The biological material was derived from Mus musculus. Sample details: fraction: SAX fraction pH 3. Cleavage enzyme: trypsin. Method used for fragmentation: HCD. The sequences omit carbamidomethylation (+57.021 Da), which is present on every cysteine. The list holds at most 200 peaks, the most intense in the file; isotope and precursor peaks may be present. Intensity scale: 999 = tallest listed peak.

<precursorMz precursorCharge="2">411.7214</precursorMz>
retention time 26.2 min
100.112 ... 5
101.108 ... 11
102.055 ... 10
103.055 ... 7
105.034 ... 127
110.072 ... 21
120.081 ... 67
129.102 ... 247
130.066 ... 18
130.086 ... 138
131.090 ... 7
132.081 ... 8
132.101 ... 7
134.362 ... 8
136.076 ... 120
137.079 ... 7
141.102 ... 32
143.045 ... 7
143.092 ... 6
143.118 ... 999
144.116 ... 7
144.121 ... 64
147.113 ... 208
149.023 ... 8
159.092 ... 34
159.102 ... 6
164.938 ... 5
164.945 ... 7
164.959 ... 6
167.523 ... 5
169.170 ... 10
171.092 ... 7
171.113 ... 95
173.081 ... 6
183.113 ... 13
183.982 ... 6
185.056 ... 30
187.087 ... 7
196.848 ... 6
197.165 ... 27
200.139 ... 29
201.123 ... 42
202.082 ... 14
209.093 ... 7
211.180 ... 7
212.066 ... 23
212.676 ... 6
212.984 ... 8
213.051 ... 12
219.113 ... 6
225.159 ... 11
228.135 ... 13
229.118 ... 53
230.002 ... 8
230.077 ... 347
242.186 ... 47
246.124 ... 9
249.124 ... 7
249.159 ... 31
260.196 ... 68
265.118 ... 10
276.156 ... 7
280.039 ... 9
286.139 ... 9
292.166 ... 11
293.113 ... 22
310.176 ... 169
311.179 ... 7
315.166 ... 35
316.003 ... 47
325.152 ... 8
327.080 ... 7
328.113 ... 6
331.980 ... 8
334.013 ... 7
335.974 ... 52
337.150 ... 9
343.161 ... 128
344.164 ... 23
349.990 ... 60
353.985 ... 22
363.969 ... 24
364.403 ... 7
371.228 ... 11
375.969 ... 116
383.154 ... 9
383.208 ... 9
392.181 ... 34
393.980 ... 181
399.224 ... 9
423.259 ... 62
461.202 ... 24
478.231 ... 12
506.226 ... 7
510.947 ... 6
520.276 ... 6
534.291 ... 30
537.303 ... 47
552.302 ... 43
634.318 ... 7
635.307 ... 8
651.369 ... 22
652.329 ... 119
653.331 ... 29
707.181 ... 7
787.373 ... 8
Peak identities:
y1 +K 147.113
y2 +Y 310.176
y3 +L 423.259
y4 +N 537.303
y5 +D 652.329
y6²⁺ +L 383.208
b2 +GL 171.113
b3 +D 286.139
y1-H2O 129.102
y1-NH3 130.086
y2-H2O 292.166
y4-NH3 520.276
y5-H2O 634.318
y5-NH3 635.307
b4-NH3 383.154
a2 143.118
internal NL-CO 200.139
internal LD-CO 201.123
internal DN-CO 202.082
internal NL 228.135
internal LD 229.118
internal DN 230.077
internal LDN 343.161
internal DNLY 506.226
K immonium 101.108
Y immonium 136.076
y1-NH3 isotope 131.090
Y immonium isotope 137.079
a2 isotope 144.121
y2 isotope 311.179
internal LDN isotope 344.164
y5 isotope 653.331
Peptide: GLDNLYK, 85%; else GLDNIYK, 10%
The sequence fits with Ile and with Leu.
Precursor error: -0.1 ppm
Intensity explained: 65%
Neutral mass: 821.428 Da